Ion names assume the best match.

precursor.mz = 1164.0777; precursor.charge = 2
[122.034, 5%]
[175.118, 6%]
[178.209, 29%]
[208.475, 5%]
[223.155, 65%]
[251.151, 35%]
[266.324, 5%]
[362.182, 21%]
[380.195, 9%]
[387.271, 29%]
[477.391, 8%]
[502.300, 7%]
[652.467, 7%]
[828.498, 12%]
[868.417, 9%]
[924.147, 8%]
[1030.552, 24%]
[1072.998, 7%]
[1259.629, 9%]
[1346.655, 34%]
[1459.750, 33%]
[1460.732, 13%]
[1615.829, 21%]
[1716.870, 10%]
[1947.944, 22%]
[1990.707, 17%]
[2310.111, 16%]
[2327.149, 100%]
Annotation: 175.118 (y1), 387.271 (y3), 502.300 (y4), 828.498 (y7), 1030.552 (y9), 1259.629 (y11), 1346.655 (y12), 1459.750 (y13), 1615.829 (y15), 1716.870 (y16), 1947.944 (y19), 251.151 (b2), 380.195 (b3), 868.417 (b9), 362.182 (b3-H2O), 223.155 (a2), 2327.149 (parent)
Top candidate: HIEGSSTGVLSNDSDNIVDLVR
Estimated confidence: 99%
Calculated monoisotopic mass: 2326.1401 Da | Intensity explained: 79% | Bonds covered: 12 of 21 | Residues the ladder does not order: H1-I2, G4-S6, G8-V9, N12-D13, S14-D15, N16-V18, L20-V21

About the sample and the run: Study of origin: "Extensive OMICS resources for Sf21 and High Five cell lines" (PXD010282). Species listed for the study: Spodoptera frugiperda and Trichoplusia ni. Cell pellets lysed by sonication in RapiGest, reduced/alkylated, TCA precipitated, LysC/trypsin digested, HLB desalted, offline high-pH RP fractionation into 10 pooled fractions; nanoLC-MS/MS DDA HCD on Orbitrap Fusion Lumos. Experimental condition: strain: High Five; material: cells; extract: tryptic peptides, high pH reversed-phase prefractionated; method: MaxQuant Andromeda peak list, HCD FTMS. Protein cleavage by trypsin. Multiply charged fragments may be listed at their singly charged m/z, since the data were charge-deconvoluted.